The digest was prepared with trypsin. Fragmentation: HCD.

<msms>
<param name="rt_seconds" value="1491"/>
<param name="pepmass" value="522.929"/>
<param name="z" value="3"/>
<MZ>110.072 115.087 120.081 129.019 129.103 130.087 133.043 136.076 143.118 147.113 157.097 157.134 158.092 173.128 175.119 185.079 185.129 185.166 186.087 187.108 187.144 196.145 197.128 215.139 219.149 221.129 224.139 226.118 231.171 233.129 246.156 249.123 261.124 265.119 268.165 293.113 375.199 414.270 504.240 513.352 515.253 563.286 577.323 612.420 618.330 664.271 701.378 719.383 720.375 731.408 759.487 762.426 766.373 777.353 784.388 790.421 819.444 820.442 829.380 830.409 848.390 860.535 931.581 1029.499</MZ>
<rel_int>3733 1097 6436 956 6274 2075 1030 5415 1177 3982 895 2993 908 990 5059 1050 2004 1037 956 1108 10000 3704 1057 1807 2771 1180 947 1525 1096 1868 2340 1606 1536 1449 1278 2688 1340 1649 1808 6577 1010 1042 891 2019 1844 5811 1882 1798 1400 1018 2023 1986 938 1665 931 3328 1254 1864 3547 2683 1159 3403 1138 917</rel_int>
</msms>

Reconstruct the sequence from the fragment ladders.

The precursor is at m/z 522.929, its charge is 3+, and its neutral mass is 1565.765 Da.

From a start of water plus a proton (19.018), the y ions read from the C-terminal end:
y1 175.119: +156.101 = R
y2 246.156: +71.037 = A
y3 375.199: +129.043 = E
y4 504.240: +129.041 = E
y5 664.271: +160.031 = C(+57.02)
y6 777.353: +113.082 = L/I
y7 848.390: +71.037 = A
The last y ion falls 718.38 short of MH+, which corresponds to an unresolved gap

The b ions, taken from the N-terminus, build up from a proton (1.007):
b ion 618.330: +617.323 = an unresolved gap
b ion 719.383: +101.053 = T
b ion 790.421: +71.038 = A

Combined: [617.323 Da]TALC(+57.02)EEAR. These steps give only the mass of each gap. L = Leu or Ile.

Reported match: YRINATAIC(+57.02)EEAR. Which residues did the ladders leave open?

YRINA weighs 617.329, for the gap of 617.323.
The peptide's calculated mass is 1565.762 Da.

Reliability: 99%
Fragment ions: 664.271: y5, 136.076: immonium Y, 175.119: y1, 790.421: b7, 246.156: y2, 762.426: a7, 701.378: b6-H2O, 618.330: b5, 504.240: y4, 719.383: b6, 777.353: y6, 375.199: y3, 848.390: y7, 133.043: immonium C(cam), 158.092: y1-NH3